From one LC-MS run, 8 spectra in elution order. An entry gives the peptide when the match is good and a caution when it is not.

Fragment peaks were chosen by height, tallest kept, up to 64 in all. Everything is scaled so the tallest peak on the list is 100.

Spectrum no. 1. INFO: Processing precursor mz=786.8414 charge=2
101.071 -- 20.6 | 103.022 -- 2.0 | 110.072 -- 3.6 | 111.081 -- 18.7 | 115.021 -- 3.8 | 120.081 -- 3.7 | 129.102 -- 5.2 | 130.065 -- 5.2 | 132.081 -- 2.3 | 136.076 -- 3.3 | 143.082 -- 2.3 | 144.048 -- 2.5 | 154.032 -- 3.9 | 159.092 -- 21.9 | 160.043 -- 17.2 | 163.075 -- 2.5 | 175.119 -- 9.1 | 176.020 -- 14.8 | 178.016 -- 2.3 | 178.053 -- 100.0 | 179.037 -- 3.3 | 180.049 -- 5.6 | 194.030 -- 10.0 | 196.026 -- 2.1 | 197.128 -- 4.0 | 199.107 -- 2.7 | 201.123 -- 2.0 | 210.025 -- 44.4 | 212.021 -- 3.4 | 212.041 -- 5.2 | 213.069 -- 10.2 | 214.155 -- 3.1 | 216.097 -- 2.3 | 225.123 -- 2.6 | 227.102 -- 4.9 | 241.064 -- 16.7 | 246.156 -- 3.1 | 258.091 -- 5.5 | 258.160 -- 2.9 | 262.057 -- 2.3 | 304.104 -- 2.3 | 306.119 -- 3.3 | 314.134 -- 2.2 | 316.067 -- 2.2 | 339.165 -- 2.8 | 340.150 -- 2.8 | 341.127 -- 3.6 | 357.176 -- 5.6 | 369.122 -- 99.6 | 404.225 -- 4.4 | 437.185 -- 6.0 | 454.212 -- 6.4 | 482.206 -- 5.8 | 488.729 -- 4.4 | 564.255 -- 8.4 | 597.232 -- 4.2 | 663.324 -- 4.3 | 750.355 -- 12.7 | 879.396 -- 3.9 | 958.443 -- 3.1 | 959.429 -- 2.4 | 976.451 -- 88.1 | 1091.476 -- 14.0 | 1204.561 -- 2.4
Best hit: C(pyrocam)PQLDPESVC(cam)SAAR
Posterior probability: 75%
Precursor neutral mass: 1571.668 Da
Ion assignments: 101.071 [immonium Q], 143.082 [internal AA], 175.119 [y1], 199.107 [internal PE-CO], 213.069 [a2], 227.102 [internal PE], 241.064 [b2], 246.156 [y2], 314.134 [internal PES], 341.127 [a3], 357.176 [internal QLD], 369.122 [b3], 404.225 [y4], 454.212 [a4], 482.206 [b4], 488.729 [y9 2+], 564.255 [y5], 597.232 [b5], 663.324 [y6], 750.355 [y7], 879.396 [y8], 958.443 [y9-H2O], 959.429 [y9-NH3], 976.451 [y9], 1091.476 [y10], 1204.561 [y11]

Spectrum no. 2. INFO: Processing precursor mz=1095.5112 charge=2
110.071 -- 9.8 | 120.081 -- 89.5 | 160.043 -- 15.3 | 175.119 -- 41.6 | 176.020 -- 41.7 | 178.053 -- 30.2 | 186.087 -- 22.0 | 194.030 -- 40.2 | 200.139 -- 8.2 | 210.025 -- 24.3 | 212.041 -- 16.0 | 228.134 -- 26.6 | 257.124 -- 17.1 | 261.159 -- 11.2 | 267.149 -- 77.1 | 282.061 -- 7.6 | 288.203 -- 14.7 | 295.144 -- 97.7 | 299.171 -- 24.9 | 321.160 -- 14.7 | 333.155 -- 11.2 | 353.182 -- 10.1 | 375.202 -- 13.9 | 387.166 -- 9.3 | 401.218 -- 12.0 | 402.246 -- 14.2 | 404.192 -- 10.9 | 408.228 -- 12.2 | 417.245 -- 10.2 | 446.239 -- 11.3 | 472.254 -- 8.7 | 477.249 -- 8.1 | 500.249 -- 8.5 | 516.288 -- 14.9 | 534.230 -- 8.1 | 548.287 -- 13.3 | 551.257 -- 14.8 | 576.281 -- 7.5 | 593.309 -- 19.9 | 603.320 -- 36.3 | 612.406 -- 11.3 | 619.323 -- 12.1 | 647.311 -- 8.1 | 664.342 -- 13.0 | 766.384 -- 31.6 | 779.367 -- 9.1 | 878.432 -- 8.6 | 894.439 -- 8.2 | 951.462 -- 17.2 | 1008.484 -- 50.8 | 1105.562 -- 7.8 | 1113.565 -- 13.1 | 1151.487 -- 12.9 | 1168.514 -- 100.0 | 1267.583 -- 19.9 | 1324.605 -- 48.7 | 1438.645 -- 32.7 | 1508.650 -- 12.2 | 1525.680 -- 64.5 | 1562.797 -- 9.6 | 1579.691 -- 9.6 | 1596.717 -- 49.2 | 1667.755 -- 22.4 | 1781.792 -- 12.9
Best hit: FFLNAASNGVC(cam)GGQYSNNLR via the M+1 peak
Posterior probability: 99%
Precursor neutral mass: 2189.008 Da (M+1 peak) | Order not shown by the fragments: none
Ion assignments: 120.081 [immonium F], 175.119 [y1], 186.087 [internal NA], 200.139 [internal LN-CO], 228.134 [internal LN], 257.124 [internal NAA], 261.159 [internal FL], 267.149 [a2], 288.203 [y2], 295.144 [b2], 299.171 [internal LNA], 375.202 [internal FLN], 402.246 [y3], 408.228 [b3], 446.239 [internal FLNA], 516.288 [y4], 576.281 [b5-NH3], 593.309 [b5], 603.320 [y5], 664.342 [b6], 766.384 [y6], 894.439 [y7], 951.462 [y8], 1008.484 [y9], 1151.487 [y10-NH3], 1168.514 [y10], 1267.583 [y11], 1324.605 [y12], 1438.645 [y13], 1508.650 [y14-NH3], 1525.680 [y14], 1579.691 [y15-NH3], 1596.717 [y15], 1667.755 [y16], 1781.792 [y17]

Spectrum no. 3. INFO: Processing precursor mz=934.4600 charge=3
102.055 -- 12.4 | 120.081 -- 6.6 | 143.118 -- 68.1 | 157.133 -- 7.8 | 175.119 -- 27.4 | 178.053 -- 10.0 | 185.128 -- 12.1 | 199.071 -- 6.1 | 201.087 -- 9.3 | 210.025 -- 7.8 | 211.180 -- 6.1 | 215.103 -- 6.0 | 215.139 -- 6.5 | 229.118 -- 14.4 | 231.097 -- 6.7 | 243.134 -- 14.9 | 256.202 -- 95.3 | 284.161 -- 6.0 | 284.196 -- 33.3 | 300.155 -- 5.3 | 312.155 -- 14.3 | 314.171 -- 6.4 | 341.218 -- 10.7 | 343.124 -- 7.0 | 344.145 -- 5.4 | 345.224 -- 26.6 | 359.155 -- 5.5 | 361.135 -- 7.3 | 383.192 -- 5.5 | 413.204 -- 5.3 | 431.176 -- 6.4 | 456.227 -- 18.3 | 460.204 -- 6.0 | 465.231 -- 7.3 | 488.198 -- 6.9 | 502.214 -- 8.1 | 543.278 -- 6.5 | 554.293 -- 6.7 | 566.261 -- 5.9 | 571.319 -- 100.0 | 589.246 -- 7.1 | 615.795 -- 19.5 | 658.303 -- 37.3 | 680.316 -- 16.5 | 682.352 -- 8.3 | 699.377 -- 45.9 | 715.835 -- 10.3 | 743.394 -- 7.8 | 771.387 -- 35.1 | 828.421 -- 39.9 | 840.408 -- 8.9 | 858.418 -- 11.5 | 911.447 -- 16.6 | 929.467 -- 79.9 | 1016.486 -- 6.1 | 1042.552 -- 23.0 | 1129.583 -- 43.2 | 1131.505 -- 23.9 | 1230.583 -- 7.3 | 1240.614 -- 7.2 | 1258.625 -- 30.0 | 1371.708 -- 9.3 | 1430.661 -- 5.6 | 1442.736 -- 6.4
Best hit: (cam)-LIGSDDISASDVEALESLTEQPEGLR
Posterior probability: 65%
Precursor neutral mass: 2800.358 Da
Ion assignments: 102.055 [immonium E], 143.118 [a1], 157.133 [internal AL-CO], 175.119 [y1], 185.128 [internal AL], 201.087 [internal EA], 215.103 [internal DV], 215.139 [internal LT], 229.118 [internal DI], 231.097 [internal TE], 243.134 [internal LE], 256.202 [a2], 284.196 [b2], 300.155 [internal VEA], 314.171 [internal EAL], 341.218 [b3], 344.145 [internal DDI], 345.224 [y3], 359.155 [internal TEQ], 361.135 [internal SASD], 431.176 [internal SDDI], 456.227 [y8-H2O 2+], 543.278 [b5], 554.293 [y5-NH3], 571.319 [y5], 658.303 [b6], 682.352 [y6-NH3], 699.377 [y6], 743.394 [a7], 771.387 [b7], 828.421 [y7], 840.408 [b8-H2O], 858.418 [b8], 911.447 [b9-H2O], 1016.486 [b10], 1042.552 [y9], 1129.583 [y10], 1131.505 [b11], 1230.583 [b12], 1240.614 [y11-H2O], 1258.625 [y11], 1371.708 [y12], 1430.661 [b14], 1442.736 [y13]

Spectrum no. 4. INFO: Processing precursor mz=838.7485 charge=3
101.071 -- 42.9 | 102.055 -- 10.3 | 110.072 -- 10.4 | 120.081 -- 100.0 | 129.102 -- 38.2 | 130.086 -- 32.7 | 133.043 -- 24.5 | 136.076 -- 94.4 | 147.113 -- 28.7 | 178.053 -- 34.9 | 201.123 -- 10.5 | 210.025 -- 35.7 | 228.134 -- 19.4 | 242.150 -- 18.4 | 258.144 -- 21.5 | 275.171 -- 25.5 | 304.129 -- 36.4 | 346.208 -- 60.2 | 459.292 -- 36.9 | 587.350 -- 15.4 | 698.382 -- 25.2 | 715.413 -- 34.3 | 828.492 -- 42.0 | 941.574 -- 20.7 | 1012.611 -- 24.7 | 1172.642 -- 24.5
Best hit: SSFAENDVTVQYC(cam)ALIQQLAQK via the M+1 peak
Posterior probability: 85%
Precursor neutral mass: 2513.224 Da (M+1 peak) | Order not shown by the fragments: S1-Y12
Ion assignments: 101.071 [immonium Q], 102.055 [immonium E], 120.081 [immonium F], 129.102 [y1-H2O], 130.086 [y1-NH3], 133.043 [immonium C(cam)], 136.076 [immonium Y], 147.113 [y1], 201.123 [internal VT], 228.134 [internal VQ], 242.150 [internal IQ], 258.144 [y2-NH3], 275.171 [y2], 304.129 [b3-H2O], 346.208 [y3], 459.292 [y4], 587.350 [y5], 698.382 [y6-NH3], 715.413 [y6], 828.492 [y7], 941.574 [y8], 1012.611 [y9], 1172.642 [y10]

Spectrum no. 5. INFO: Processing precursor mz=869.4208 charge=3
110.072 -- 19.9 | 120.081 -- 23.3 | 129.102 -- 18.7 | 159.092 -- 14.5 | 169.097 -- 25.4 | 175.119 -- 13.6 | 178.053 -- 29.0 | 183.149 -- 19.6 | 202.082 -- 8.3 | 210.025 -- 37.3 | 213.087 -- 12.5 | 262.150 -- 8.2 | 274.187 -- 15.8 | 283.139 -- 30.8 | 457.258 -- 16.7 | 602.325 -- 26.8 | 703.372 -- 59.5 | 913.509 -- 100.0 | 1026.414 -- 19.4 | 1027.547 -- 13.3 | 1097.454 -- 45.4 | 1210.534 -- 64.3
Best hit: C(pyrocam)FPDLLHC(cam)ALPANSNPLTAQEVR
Posterior probability: 35%
Precursor neutral mass: 2605.241 Da
Ion assignments: 110.072 [immonium H], 120.081 [immonium F], 169.097 [internal PA], 175.119 [y1], 202.082 [internal NS], 213.087 [internal PD], 274.187 [y2], 283.139 [internal PAN], 457.258 [y8 2+], 602.325 [y5], 703.372 [y6], 913.509 [y8], 1026.414 [b8], 1027.547 [y9], 1097.454 [b9], 1210.534 [b10]

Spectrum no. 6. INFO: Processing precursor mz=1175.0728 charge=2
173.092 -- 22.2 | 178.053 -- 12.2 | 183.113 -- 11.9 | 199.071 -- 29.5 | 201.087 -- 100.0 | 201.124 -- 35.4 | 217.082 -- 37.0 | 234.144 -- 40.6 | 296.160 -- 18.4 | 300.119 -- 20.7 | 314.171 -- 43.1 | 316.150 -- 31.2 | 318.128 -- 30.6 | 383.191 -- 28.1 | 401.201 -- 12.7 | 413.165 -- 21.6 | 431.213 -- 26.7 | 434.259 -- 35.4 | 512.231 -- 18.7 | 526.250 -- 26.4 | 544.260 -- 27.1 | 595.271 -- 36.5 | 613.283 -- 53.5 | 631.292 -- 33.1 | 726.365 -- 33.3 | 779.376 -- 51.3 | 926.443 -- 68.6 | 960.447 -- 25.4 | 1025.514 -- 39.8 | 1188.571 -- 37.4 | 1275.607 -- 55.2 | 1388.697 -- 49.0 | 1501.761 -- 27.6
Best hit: EALSETSELLSYVFSEESLSK via the M+1 peak
Posterior probability: 99%
Precursor neutral mass: 2348.131 Da (M+1 peak) | Order not shown by the fragments: E1-A2, E5-T6, S7-E8, S15-E17, S18-L19, S20-K21
Ion assignments: 173.092 [a2], 183.113 [internal LS-H2O], 199.071 [internal SE-H2O], 201.087 [b2], 201.124 [internal LS], 217.082 [internal SE], 234.144 [y2], 296.160 [b3-H2O], 300.119 [internal SET-H2O], 314.171 [b3], 318.128 [internal SET], 383.191 [b4-H2O], 401.201 [b4], 431.213 [internal LSET], 434.259 [y4], 512.231 [b5-H2O], 613.283 [b6-H2O], 631.292 [b6], 779.376 [y7], 926.443 [y8], 960.447 [b9], 1025.514 [y9], 1188.571 [y10], 1275.607 [y11], 1388.697 [y12], 1501.761 [y13]

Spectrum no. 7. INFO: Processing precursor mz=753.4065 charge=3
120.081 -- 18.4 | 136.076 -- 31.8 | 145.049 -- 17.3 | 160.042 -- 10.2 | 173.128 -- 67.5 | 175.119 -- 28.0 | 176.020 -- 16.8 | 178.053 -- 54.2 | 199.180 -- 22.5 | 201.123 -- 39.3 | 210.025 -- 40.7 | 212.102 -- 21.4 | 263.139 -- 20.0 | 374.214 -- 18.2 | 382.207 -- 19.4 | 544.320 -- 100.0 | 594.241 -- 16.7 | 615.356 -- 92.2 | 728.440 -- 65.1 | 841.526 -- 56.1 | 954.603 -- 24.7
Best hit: SIDDYPNAVGQAALLIAGLQAR via the M+2 peak
Posterior probability: 90%
Precursor neutral mass: 2257.198 Da (M+2 peak) | Order not shown by the fragments: S1-I2, D3-Y5, P6-A13, G18-L19, Q20-A21
Ion assignments: 136.076 [immonium Y], 173.128 [a2], 175.119 [y1], 201.123 [b2], 212.102 [internal PN], 374.214 [y3], 382.207 [internal PNAV], 544.320 [y5], 594.241 [b5], 615.356 [y6], 728.440 [y7], 841.526 [y8], 954.603 [y9]

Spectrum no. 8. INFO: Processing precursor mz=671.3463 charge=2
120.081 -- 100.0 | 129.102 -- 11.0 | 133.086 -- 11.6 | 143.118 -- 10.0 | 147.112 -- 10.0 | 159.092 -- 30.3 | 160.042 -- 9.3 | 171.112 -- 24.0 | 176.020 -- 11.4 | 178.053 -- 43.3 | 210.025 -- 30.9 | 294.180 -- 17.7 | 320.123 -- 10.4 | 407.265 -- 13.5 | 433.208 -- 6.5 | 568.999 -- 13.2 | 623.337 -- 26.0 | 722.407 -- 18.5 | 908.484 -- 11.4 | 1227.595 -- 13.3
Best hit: IGFDWVTDLFK via the M+1 peak
Posterior probability: 99%
Precursor neutral mass: 1340.678 Da (M+1 peak) | Order not shown by the fragments: F3-D4, T7-D8
Ion assignments: 120.081 [immonium F], 129.102 [y1-H2O], 143.118 [a2], 147.112 [y1], 159.092 [immonium W], 171.112 [b2], 294.180 [y2], 320.123 [internal GFD], 407.265 [y3], 433.208 [b4], 623.337 [y5], 722.407 [y6], 908.484 [y7], 1227.595 [y10]

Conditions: Sample from Macrostomum lignano. Conditions of this sample: strain: DV1; material: adhesive footprints. Digestion: trypsin. Precursors were fragmented using HCD; instrument: Q Exactive.